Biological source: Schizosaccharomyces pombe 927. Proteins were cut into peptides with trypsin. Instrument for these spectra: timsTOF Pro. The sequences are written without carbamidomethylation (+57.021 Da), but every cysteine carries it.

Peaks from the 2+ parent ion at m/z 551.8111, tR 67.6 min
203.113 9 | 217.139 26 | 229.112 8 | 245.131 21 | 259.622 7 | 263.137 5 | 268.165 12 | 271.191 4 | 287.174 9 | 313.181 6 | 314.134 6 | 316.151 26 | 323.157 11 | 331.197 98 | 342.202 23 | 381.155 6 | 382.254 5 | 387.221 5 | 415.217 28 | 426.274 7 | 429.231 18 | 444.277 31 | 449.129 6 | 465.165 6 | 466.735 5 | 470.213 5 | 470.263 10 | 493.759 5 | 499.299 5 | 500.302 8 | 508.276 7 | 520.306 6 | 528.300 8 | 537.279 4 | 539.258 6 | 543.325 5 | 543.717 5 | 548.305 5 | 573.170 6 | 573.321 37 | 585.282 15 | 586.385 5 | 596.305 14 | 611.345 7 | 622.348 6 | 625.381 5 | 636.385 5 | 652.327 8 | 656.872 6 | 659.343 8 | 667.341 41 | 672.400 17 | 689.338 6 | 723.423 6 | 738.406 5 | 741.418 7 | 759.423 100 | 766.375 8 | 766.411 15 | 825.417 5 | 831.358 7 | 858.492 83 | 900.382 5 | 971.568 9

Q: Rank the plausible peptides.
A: MLVSVEIPSK
Confidence in the match: 0.99

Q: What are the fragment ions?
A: 217.139 [a2], 245.131 [b2], 313.181 [y3-18], 316.151 [internal SVE], 331.197 [y3], 342.202 [internal VEI], 415.217 [internal VSVE], 426.274 [y4-18], 429.231 [internal SVEI], 444.277 [y4], 573.321 [y5], 659.343 [b6], 672.400 [y6], 741.418 [y7-18], 759.423 [y7], 858.492 [y8], 971.568 [y9]

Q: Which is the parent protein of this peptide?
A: Probable mitochondrial chaperone bcs1 (SPAC644.07, Q9P6Q3), residues 56 to 65.

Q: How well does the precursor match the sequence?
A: Taking 551.8125 as the calculated m/z, the error equals -2.5 ppm.

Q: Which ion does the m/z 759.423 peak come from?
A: m/z 759.423 is identified as y7, representing the last 7 residues (SVEIPSK), charge 1+.